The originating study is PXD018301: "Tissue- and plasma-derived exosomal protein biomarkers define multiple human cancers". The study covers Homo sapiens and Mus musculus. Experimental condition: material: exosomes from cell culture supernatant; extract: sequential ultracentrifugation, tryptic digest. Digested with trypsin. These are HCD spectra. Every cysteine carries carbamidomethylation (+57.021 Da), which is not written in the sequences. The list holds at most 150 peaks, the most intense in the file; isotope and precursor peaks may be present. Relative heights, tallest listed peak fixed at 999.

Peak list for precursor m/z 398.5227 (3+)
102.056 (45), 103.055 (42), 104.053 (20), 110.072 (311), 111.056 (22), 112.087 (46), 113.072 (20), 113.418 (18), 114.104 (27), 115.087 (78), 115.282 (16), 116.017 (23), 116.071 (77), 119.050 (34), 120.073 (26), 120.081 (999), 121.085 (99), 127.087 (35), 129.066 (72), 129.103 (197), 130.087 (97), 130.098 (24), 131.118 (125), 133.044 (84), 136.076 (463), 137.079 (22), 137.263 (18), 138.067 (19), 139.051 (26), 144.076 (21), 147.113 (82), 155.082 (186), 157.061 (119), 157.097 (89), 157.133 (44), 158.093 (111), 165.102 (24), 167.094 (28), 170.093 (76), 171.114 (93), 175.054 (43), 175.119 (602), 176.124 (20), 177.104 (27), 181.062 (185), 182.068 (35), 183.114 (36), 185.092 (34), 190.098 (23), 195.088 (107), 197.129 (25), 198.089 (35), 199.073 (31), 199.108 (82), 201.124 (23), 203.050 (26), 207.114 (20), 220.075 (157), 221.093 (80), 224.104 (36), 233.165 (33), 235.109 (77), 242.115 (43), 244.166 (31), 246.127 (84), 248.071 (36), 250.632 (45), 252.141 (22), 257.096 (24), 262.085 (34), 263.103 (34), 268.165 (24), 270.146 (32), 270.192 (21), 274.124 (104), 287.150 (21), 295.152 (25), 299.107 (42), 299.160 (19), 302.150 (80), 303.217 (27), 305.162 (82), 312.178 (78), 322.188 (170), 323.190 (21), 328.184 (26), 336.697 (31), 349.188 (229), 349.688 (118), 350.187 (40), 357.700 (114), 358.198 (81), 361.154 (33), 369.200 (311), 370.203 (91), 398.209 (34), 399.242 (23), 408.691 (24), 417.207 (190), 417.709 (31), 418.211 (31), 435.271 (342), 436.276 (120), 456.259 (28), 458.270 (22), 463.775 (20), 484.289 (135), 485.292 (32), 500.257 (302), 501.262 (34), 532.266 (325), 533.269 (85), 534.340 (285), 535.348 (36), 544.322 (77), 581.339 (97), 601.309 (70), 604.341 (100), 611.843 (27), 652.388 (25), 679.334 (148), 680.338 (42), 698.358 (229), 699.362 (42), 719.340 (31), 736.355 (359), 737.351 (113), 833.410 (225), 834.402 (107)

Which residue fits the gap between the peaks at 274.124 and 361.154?
That is a gap of 87.030, so it matches serine (S) (residue mass 87.032).

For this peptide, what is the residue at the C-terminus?
Arginine, symbol R.

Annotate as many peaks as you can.
110.072: imm H | 112.087: imm R-NH3 | 120.081: imm F | 121.085: imm F M+1 | 127.087: internal-PG-CO | 133.044: imm C(cam) | 136.076: imm Y | 137.079: imm Y M+1 | 155.082: internal-PG | 157.097: internal-SP-CO | 158.093: y(1)-NH3 | 167.094: internal-GH-CO | 175.119: y(1) | 176.124: y(1) M+1 | 185.092: internal-SP | 195.088: internal-GH | 220.075: internal-CS-CO | 221.093: internal-YG | 224.104: internal-SPG-H2O | 242.115: internal-SPG | 246.127: a(2) | 248.071: internal-CS | 274.124: b(2) | 295.152: y(2)-NH3 | 302.150: internal-PGF | 312.178: y(2) | 361.154: b(3) | 369.200: y(3) | 370.203: y(3) M+1 | 408.691: y(7)-NH3 2+ | 417.207: y(7) 2+ | 417.709: y(7) 2+ M+1 | 418.211: y(7) 2+ M+2 | 532.266: y(4) | 533.269: y(4) M+1 | 679.334: y(5) | 680.338: y(5) M+1 | 736.355: y(6) | 833.410: y(7)

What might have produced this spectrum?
{"ICSPGFYGHR": "confident"}

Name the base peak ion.
At m/z 120.081: imm F, corresponding to the immonium ion of phenylalanine.